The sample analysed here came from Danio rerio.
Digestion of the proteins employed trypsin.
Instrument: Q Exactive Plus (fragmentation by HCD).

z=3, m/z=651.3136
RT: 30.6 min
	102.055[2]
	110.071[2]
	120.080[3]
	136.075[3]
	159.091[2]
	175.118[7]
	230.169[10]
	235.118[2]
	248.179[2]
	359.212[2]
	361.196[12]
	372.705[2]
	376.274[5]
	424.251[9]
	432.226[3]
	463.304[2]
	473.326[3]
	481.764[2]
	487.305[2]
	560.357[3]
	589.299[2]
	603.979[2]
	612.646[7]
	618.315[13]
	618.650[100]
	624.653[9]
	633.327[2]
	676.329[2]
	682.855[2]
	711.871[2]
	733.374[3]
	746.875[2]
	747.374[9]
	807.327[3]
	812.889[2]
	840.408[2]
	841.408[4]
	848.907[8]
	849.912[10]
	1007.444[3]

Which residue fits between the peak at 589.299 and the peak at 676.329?
gap=87.030; residue=serine (S); residue mass=87.032

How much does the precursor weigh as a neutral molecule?
Computed: 1950.919 Da. Method: (m/z − 1.00728) × 3.

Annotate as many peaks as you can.
175.118  y(1)
361.196  y(2)
424.251  y(4)^2
481.764  y(5)^2
359.212  b(1)
589.299  b(3)
676.329  b(4)
633.327  y(8)-98^2
1007.444  b(7)-98
682.855  b(8)-98^2
747.374  b(9)-98^2
840.408  b(10)-98^2
618.650  precursor-98^3
487.305  int K(+229.16)E
102.055  E immonium
120.080  F immonium
159.091  W immonium
230.169  intact tag

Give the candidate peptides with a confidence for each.
* (+229.16)-ETESFS(+79.97)DK(+229.16)EWR	95%